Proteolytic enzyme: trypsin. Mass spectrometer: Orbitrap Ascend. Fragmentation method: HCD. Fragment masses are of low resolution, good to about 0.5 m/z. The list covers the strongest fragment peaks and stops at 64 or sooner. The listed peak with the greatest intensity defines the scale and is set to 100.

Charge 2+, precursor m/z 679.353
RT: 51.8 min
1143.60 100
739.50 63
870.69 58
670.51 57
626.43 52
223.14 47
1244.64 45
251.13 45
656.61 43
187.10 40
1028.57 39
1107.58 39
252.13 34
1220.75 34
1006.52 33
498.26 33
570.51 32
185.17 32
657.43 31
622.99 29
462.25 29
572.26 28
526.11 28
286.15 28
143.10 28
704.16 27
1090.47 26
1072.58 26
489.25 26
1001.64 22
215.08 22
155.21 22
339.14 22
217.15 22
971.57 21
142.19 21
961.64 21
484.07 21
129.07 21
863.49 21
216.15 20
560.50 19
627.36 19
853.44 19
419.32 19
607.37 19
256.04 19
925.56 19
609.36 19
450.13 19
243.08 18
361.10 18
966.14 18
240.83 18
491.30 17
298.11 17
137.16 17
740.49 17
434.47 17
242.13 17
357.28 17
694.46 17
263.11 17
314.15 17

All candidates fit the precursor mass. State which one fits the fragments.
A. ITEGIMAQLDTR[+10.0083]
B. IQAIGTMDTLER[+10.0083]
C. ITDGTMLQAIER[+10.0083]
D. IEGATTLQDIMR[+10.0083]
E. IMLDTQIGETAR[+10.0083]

ITDGTMLQAIER[+10.0083], labeled C. The b and y ion matches total 9 for A, 5 for B, 13 for C, 4 for D and 7 for E.

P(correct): 0.99
Peak labels: 185.17: y1, 187.10: a2, 215.08: b2, 314.15: y2, 498.26: y4, 572.26: y10^2, 609.36: y5-NH3, 622.99: y11^2, 626.43: y5, 627.36: y5 isotope, 670.51: prec-H2O^2, 739.50: y6, 740.49: y6 isotope, 853.44: y7-NH3, 870.69: y7, 971.57: y8, 1028.57: y9, 1143.60: y10, 1244.64: y11